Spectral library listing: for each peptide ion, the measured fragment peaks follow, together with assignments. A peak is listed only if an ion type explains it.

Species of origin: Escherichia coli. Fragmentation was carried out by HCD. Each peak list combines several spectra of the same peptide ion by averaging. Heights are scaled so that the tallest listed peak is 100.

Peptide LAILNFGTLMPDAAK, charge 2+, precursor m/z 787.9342
115.087,11 int. AA-CO
120.082,27 Imm-F
129.103,19 y1-H2O
143.082,10 int. AA
147.114,10 y1
157.134,18 a2
185.130,60 b2
199.182,21 int. IL-CO
200.140,12 y2-H2O
201.124,7 y2-NH3
215.141,9 int. TL
218.151,7 y2
227.177,16 int. IL
228.135,19 int. LN
284.125,9 int. PDA
289.188,14 y3
298.214,59 b3
341.221,11 int. ILN
355.163,11 int. PDAA
375.206,7 int. LNF
412.260,7 int. AILN
483.260,7 y5-H2O
501.269,100 y5
508.317,8 b5-NH3
632.310,30 y6
745.395,17 y7
846.443,13 y8
885.458,8 y9-H2O
903.465,59 y9
1050.533,31 y10
1147.551,7 y11-NH3
1164.581,39 y11
1277.662,20 y12
Reliability: confident, 99%

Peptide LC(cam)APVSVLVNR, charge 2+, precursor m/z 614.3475
86.097,77 Imm-L/I
133.043,9 Imm-C(cam)
175.119,13 y1
246.127,23 a2
268.165,5 int. APV
274.122,58 b2
284.160,3 int. PVS
289.161,5 y2
345.159,15 b3
388.230,7 y3
442.272,4 y8++
501.314,13 y4
600.382,8 y5
687.414,37 y6
786.483,12 y7
883.535,100 y8
954.572,51 y9
Reliability: confident, 99%

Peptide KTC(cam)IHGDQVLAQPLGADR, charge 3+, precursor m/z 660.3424
101.071,16 Imm-Q
110.071,10 Imm-H
157.132,3 int. LA-CO
175.119,36 y1
185.128,4 int. LA
211.143,3 int. PL
314.673,17 y6++
315.170,3 y6++ isotope
369.695,12 y7-H2O++
406.685,4 b7++
418.204,15 y4
462.201,11 b8-NH3++
470.719,37 b8++
511.736,8 b9-NH3++
520.252,31 b9++
531.281,12 y5
576.793,17 b10++
612.308,10 b11++
628.341,100 y6
640.316,12 b5
739.367,13 y7-NH3
756.402,17 y7
827.433,42 y8
917.445,5 y17-NH3++
940.502,16 y9
1039.486,11 b9
1223.614,3 b11
Reliability: confident, 99%